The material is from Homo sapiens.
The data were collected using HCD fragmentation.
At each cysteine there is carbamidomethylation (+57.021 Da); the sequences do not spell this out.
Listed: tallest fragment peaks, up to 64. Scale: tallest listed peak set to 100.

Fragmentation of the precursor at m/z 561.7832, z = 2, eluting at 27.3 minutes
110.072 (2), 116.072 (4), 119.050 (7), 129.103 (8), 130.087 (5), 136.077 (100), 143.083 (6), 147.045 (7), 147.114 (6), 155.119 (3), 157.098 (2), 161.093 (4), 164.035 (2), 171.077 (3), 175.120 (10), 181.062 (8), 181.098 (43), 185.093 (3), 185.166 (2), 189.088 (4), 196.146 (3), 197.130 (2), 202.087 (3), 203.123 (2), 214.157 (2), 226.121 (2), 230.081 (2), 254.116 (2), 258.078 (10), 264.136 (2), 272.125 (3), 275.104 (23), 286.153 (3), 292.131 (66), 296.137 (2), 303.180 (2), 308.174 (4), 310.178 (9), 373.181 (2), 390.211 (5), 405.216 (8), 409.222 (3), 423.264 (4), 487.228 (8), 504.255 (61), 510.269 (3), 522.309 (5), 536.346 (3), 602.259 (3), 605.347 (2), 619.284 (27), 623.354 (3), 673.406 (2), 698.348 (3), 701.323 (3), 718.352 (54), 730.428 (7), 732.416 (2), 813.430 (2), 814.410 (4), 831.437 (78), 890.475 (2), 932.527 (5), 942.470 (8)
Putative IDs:
#1 YQIVDNSQR (prob. 99%)
Theoretical neutral mass: 1121.5465 Da
Mass error: +4.7 ppm
Explained intensity: 69%
Source protein: Spartin (SPART, Q8N0X7)
Protein positions: 628-636
Species: Homo sapiens
Observed mass: 1121.552 Da
Order not fixed by the main ion series: Y1-Q2
Peak labels: y1 (175.120) | y2 (303.180) | y3 (390.211) | y4 (504.255) | y5 (619.284) | y6 (718.352) | y7 (831.437) | b2 (292.131) | b3 (405.216) | y2-NH3 (286.153) | y3-NH3 (373.181) | y4-NH3 (487.228) | y5-NH3 (602.259) | y6-NH3 (701.323) | y7-H2O (813.430) | y7-NH3 (814.410) | y8-NH3 (942.470) | b2-NH3 (275.104) | a2 (264.136) | imm(Y) (136.077)